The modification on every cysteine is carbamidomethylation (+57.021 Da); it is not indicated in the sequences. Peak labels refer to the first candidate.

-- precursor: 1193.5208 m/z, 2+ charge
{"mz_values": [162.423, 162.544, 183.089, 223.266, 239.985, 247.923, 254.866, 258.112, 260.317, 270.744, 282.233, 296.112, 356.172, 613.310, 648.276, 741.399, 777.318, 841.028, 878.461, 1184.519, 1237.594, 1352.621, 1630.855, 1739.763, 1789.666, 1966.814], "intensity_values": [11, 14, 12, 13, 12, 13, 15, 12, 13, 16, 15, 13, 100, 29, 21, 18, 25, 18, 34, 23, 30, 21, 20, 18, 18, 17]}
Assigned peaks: y5 = 613.31, y6 = 741.40, y7 = 878.46, y10 = 1237.59, y11 = 1352.62, b3 = 356.17, b5 = 648.28, b6 = 777.32, precursor-H2O++ = 1184.52
Sequence: FAHYEEEQDTEEHKGFFSR [90%]
Modifications: none
Calculated mass: 2385.0298 Da
Matched intensity: 54%
Bonds covered: 8 of 18
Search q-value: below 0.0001
Species: Flavobacterium johnsoniae
Observed mass: 2385.027 Da

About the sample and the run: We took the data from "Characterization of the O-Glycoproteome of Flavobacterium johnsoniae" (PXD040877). In terms of species, the sample is from Flavobacterium johnsoniae UW101. Protease for the digest: trypsin. Acquired on Orbitrap Fusion Lumos.